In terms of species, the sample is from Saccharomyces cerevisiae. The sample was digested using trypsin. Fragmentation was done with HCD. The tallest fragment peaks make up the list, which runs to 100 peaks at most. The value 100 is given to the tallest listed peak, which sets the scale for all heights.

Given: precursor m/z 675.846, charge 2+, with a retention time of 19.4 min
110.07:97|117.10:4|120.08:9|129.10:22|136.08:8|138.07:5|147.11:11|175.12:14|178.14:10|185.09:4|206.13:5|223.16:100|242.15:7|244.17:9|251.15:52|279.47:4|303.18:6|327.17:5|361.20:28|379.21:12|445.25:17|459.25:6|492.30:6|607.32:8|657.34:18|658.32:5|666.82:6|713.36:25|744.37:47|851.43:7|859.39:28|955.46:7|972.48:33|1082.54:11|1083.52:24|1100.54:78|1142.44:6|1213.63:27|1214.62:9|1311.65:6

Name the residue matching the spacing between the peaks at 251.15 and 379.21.
The two peaks differ by 128.06; this matches glutamine (Q), residue mass 128.06.

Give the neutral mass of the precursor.
1349.677 Da. Working: subtract the proton mass 1.00728 from the m/z, then multiply by 2.

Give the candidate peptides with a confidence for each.
HIQIDSPDVNGR
Estimated confidence: very high, 99%

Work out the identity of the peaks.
[(110.07, "Imm-H"), (175.12, "y1"), (185.09, "SP internal"), (223.16, "a2"), (242.15, "IQ internal"), (251.15, "b2"), (361.20, "b3-H2O"), (379.21, "b3"), (445.25, "y4"), (492.30, "b4"), (607.32, "b5"), (657.34, "y6"), (744.37, "y7"), (859.39, "y8"), (955.46, "y9-NH3"), (972.48, "y9"), (1082.54, "y10-H2O"), (1083.52, "y10-NH3"), (1100.54, "y10"), (1213.63, "y11")]